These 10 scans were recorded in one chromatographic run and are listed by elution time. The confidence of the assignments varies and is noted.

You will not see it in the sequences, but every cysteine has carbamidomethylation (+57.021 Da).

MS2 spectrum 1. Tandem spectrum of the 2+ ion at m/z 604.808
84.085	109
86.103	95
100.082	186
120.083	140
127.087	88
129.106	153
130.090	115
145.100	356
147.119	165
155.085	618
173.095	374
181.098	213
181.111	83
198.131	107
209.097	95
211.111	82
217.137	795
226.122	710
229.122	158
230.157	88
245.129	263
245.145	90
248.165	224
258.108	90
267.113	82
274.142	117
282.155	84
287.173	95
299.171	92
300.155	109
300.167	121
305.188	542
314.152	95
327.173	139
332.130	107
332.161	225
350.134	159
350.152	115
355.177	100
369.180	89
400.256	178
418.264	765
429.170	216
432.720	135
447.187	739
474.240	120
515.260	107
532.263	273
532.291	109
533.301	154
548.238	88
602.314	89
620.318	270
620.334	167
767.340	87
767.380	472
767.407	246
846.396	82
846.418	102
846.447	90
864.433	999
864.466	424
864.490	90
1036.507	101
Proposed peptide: ATATPFSDLGTK
Est. probability: 99%
Assigned peaks: 248.165 = y2; 305.188 = y3; 418.264 = y4; 533.301 = y5; 620.318 = y6; 767.380 = y7; 864.433 = y8; 432.720 = y8 2+; 1036.507 = y10; 173.095 = b2; 130.090 = y1-NH3; 230.157 = y2-H2O; 287.173 = y3-H2O; 400.256 = y4-H2O; 515.260 = y5-H2O; 602.314 = y6-H2O; 846.447 = y8-H2O; 474.240 = y9-H2O 2+; 155.085 = b2-H2O; 226.122 = b3-H2O; 327.173 = b4-H2O; 145.100 = a2; 245.129 = int PF; 274.142 = int TAT; 314.152 = int PFS-H2O; 332.161 = int PFS; 350.134 = int FSD; 447.187 = int PFSD; 120.083 = imm. F

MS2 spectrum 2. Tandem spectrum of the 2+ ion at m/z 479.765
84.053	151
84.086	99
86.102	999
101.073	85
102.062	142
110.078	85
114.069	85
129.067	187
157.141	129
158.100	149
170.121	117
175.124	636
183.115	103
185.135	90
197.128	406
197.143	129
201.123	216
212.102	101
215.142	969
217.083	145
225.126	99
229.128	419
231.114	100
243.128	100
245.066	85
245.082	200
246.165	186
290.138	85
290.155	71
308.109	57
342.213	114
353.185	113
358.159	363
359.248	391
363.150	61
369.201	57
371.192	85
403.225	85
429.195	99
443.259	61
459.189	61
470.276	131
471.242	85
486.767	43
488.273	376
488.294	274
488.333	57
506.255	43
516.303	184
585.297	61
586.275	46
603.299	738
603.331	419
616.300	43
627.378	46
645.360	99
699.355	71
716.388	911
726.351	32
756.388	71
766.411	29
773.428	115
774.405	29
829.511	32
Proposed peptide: EILDEIAR
Est. probability: 99%
Assigned peaks: 175.124 = y1; 246.165 = y2; 359.248 = y3; 488.273 = y4; 603.299 = y5; 716.388 = y6; 829.511 = y7; 243.128 = b2; 471.242 = b4; 229.128 = y2-NH3; 342.213 = y3-NH3; 470.276 = y4-H2O; 585.297 = y5-H2O; 586.275 = y5-NH3; 699.355 = y6-NH3; 225.126 = b2-H2O; 766.411 = b7-H2O; 215.142 = a2; 358.159 = int LDE; 429.195 = int DEIA

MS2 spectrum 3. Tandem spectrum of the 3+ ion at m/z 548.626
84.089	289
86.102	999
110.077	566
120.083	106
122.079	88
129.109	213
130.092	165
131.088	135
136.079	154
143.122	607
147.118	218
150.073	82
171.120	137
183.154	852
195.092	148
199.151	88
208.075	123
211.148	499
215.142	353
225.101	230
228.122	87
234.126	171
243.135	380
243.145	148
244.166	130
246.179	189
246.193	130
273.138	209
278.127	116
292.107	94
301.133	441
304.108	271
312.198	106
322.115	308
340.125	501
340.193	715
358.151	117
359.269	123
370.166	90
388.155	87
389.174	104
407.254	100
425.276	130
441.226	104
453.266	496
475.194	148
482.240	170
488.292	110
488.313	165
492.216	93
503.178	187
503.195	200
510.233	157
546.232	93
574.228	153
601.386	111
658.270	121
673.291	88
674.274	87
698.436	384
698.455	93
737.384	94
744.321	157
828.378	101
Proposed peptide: GLDSHYATTPIEIVK
Est. probability: 99%
Assigned peaks: 147.118 = y1; 246.179 = y2; 359.269 = y3; 488.313 = y4; 601.386 = y5; 698.436 = y6; 737.384 = y13 2+; 510.233 = b5; 673.291 = b6; 744.321 = b7; 492.216 = b5-H2O; 143.122 = a2; 482.240 = a5

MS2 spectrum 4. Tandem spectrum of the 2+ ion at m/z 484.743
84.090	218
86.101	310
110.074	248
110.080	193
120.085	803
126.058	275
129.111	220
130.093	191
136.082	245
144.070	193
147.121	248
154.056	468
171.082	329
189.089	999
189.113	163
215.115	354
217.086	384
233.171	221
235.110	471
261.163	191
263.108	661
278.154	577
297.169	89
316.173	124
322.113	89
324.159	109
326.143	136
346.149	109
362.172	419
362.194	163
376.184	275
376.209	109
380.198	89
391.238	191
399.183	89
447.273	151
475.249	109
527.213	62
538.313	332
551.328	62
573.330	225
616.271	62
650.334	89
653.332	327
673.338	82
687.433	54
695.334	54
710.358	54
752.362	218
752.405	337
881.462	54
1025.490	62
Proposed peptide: SEVDFLMK
Est. probability: 99%
Assigned peaks: 278.154 = y2; 391.238 = y3; 538.313 = y4; 653.332 = y5; 752.405 = y6; 881.462 = y7; 217.086 = b2; 673.338 = b6-H2O; 189.089 = a2; 362.172 = int VDF; 376.184 = int DFL

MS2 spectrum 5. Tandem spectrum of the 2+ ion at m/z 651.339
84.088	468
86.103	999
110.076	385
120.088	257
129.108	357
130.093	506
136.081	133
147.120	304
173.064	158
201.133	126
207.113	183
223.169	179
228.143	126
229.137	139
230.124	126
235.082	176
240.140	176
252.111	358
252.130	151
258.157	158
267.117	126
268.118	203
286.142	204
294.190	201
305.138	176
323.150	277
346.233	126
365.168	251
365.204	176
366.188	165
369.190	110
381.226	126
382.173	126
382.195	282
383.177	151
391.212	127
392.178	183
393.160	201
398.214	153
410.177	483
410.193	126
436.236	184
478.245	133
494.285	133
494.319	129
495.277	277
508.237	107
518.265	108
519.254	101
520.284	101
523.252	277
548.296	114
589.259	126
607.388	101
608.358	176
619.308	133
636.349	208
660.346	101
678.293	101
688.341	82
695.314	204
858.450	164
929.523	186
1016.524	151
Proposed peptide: DGLSANHILSFK
Est. probability: 90%
Assigned peaks: 294.190 = y2; 381.226 = y3; 494.285 = y4; 607.388 = y5; 858.450 = y7; 929.523 = y8; 1016.524 = y9; 286.142 = b3; 695.314 = b7; 678.293 = b7-NH3

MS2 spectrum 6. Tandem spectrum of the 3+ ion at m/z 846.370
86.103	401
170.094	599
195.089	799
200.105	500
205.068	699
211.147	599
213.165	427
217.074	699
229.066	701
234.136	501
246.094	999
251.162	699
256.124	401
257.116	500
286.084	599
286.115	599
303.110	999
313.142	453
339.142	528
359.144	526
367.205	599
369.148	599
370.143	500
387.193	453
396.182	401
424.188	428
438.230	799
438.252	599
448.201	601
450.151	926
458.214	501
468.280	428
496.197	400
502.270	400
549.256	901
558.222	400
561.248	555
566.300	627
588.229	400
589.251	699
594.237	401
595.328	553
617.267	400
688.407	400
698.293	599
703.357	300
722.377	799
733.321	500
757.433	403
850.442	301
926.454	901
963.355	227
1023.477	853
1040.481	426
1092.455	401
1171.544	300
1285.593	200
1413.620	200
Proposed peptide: NMGM(+15.99)IASSTTNNGAMNGFGVQAGYK
Est. probability: 75%
Could also be: NM(+15.99)GMIASSTTNNGAMNGFGVQAGYK, 10%
Assigned peaks, taking the likeliest candidate: 367.205 = y3; 438.230 = y4; 566.300 = y5; 722.377 = y7; 926.454 = y9; 1040.481 = y10; 1171.544 = y11; 1413.620 = y14; 246.094 = b2; 303.110 = b3; 450.151 = b4; 549.256 = y5-NH3; 1023.477 = y10-NH3; 229.066 = b2-NH3; 286.084 = b3-NH3; 617.267 = b6-NH3; 286.115 = int NNG

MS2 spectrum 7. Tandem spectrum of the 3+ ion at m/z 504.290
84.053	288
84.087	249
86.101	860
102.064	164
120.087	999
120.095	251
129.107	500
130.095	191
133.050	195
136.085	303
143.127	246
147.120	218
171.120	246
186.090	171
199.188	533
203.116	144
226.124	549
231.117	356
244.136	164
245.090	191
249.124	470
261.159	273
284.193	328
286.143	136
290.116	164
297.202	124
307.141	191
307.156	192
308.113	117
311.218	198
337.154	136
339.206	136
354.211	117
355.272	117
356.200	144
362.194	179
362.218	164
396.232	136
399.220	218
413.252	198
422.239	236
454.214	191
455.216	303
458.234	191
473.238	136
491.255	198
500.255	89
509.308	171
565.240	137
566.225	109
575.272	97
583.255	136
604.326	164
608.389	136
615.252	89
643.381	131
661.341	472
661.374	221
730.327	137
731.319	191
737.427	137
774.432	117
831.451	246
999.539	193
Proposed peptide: LIGVEPAGLGLETNK
Est. probability: 99%
Assigned peaks: 261.159 = y2; 362.194 = y3; 491.255 = y4; 604.326 = y5; 661.341 = y6; 774.432 = y7; 831.451 = y8; 999.539 = y10; 500.255 = y10 2+; 284.193 = b3; 737.427 = b8; 244.136 = y2-NH3; 473.238 = y4-H2O; 199.188 = a2; 286.143 = int GVE; 339.206 = int PAGL; 399.220 = int IGVE; 509.308 = int PAGLGL

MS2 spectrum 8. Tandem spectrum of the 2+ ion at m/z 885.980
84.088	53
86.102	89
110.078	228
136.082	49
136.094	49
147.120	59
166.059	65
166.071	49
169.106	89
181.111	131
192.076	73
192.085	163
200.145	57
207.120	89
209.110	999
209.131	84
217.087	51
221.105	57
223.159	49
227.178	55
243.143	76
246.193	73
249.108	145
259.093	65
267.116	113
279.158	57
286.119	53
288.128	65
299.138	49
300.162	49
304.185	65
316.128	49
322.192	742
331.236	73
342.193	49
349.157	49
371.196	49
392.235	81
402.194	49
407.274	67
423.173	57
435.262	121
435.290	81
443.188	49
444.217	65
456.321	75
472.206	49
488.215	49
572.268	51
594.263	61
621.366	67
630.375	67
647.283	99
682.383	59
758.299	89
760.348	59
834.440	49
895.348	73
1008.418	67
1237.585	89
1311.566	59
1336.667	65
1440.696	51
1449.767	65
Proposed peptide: AHILVSGATSGFGLEIAK
Est. probability: 90%
Assigned peaks: 331.236 = y3; 630.375 = y6; 834.440 = y8; 1237.585 = y13; 1336.667 = y14; 1449.767 = y15; 209.110 = b2; 322.192 = b3; 435.262 = b4; 621.366 = b6; 1440.696 = b15; 304.185 = b3-H2O; 181.111 = a2; 407.274 = a4

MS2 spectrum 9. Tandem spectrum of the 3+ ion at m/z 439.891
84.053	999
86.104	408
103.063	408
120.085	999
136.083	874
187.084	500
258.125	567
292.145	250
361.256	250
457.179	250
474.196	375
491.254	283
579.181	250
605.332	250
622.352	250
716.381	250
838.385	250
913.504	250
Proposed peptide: GEAFYQNFTLK
Est. probability: 90%
Assigned peaks: 361.256 = y3; 622.352 = y5; 913.504 = y7; 605.332 = y5-NH3

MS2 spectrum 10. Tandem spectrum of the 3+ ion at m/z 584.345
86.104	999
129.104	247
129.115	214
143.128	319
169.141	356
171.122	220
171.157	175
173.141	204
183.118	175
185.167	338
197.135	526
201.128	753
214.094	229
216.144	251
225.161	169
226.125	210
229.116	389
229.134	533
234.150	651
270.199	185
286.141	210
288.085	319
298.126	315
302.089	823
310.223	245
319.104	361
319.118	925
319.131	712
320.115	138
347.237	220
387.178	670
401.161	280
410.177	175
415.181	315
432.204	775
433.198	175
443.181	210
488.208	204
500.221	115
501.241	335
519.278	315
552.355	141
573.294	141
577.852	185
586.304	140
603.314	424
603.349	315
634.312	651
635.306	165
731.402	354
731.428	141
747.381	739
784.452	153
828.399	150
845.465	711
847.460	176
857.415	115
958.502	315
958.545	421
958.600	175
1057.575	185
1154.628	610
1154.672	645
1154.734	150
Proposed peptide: GLVEVVPVLNKPSMLR
Est. probability: 90%
Assigned peaks: 603.314 = y5; 731.428 = y6; 845.465 = y7; 958.545 = y8; 1154.672 = y10; 577.852 = y10 2+; 586.304 = y5-NH3; 129.115 = imm. R

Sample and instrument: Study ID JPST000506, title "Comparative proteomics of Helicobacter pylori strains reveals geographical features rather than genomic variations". Digestion protease: trypsin.